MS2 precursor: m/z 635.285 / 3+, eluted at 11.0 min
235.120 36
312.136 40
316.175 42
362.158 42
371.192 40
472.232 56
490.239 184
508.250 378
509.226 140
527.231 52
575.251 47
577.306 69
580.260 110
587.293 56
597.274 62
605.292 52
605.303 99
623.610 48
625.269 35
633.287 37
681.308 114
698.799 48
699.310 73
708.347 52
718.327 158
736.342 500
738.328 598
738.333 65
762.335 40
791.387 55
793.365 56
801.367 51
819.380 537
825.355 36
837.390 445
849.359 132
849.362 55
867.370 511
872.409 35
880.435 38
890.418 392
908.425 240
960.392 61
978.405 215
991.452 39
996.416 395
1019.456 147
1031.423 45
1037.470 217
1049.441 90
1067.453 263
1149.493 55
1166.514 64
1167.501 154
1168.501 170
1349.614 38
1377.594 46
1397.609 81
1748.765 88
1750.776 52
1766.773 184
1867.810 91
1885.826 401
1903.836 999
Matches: no reliable match

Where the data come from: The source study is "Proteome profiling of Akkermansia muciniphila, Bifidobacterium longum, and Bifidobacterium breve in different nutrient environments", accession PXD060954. Source species: Akkermansia muciniphila ATCC BAA-835. Recorded for this sample: strain: ATCC BAA-835; treatment: monoculture; medium: BHI base medium; material: cell pellet; time: 24 h. Digestion was done with trypsin. These spectra were measured on timsTOF Pro.